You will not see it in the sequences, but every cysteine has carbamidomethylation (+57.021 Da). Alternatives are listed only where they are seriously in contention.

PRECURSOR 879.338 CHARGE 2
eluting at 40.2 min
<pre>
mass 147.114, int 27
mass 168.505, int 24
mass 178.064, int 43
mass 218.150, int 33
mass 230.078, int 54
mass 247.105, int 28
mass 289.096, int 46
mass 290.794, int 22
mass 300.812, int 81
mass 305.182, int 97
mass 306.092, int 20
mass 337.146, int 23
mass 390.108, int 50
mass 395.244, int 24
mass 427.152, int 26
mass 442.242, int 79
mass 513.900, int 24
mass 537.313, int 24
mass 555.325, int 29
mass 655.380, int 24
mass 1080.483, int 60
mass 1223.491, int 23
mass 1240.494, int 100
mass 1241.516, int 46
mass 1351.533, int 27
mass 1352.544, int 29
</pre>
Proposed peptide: DNCQCSDCYLHSAK (very high)
PTMs: only the fixed ones; Formula: C68H104N22O27S3; Theoretical neutral mass: 1756.6603 Da; Explained intensity: 64%; Backbone bonds with an ion: 9 of 13; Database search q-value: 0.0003; From protein: Gamma-butyrobetaine dioxygenase (Bbox1, Q9QZU7); Protein positions: 36-49; Observed mass: 1756.661 Da
Peak assignments:
- 147.114: y1
- 218.150: y2
- 230.078: b2
- 289.096: int CQ
- 305.182: y3
- 390.108: b3
- 442.242: y4
- 537.313: y5-H2O
- 555.325: y5
- 1080.483: y9
- 1223.491: y10-NH3
- 1240.494: y10
- 1351.533: y11-NH3
- 1352.544: y11-NH3 iso1

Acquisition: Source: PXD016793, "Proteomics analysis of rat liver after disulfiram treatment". The sample comes from Rattus norvegicus. Protease: trypsin. Instrument used: Q Exactive. Fragmentation used: HCD.